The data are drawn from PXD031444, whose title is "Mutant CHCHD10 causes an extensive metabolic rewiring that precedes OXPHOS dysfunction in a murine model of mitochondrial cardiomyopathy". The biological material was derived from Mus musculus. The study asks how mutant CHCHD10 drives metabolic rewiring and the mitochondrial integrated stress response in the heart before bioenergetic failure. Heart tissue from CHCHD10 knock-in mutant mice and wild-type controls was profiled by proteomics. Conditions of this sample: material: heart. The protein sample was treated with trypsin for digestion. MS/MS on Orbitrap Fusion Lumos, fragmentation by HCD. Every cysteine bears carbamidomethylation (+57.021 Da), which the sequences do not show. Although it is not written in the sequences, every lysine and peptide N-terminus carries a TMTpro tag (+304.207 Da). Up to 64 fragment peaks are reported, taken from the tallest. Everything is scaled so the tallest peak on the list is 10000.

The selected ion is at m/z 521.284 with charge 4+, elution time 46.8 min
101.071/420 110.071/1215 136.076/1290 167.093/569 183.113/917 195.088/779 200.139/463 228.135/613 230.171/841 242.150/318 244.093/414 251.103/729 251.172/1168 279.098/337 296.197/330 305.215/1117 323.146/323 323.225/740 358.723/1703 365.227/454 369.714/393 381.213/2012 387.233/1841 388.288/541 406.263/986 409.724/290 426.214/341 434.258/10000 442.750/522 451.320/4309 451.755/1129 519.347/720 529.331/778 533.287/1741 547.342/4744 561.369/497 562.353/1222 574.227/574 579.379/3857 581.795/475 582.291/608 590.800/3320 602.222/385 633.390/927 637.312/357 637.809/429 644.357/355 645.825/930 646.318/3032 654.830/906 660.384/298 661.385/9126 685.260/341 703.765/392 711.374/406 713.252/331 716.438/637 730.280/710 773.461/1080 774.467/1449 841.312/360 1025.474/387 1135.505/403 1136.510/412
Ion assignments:
y1 +K	451.320
y2 +Q	579.379
y3 +H	716.438
y3++	358.723
y4 +G	773.461
y4++	387.233
y5++ +E	451.755
y6++ +Y	533.287
y7++ +D	590.800
y8++ +Q	654.830
y9++ +L	711.374
b1 +E	434.258
b2 +I	547.342
b3 +N	661.385
b4 +L	774.467
y2-H2O	561.369
y2-NH3	562.353
y5-H2O++	442.750
y7-H2O++	581.795
y7-NH3++	582.291
y8-H2O++	645.825
y8-NH3++	646.318
b2-H2O	529.331
b3-NH3	644.357
a1	406.263
a2	519.347
a3	633.390
internal GH-CO	167.093
internal GH	195.088
internal IN-CO	200.139
internal IN	228.135
internal LQ	242.150
internal QD	244.093
internal DY-CO	251.103
internal DY	279.098
internal GHQ	323.146
immonium Q	101.071
immonium H	110.071
immonium Y	136.076
cleaved tag	305.215
Peptide: EINLQDYEGHQK
Certainty: near certain
Bonds covered: 11 of 11
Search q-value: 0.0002
Order taken from the database: none